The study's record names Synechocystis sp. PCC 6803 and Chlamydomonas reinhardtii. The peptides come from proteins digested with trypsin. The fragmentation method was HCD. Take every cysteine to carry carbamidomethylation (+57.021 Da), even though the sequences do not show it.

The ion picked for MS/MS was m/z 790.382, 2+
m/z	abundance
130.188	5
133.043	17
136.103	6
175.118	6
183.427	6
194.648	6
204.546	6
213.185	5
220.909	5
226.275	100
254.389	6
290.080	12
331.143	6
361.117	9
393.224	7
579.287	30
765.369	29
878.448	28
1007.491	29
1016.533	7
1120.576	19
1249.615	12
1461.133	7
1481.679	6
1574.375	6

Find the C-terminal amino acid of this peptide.
The residue is arginine (R).

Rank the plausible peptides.
VACELELWGEAFR (confidence 99%)

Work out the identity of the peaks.
175.118 (y1); 393.224 (y3); 579.287 (y5); 765.369 (y6); 878.448 (y7); 1007.491 (y8); 1120.576 (y9); 1249.615 (y10); 331.143 (b3); 290.080 (internal-CE); 361.117 (internal-ACE); 133.043 (imm. C(cam))

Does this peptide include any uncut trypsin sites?
Zero.

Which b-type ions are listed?
b3.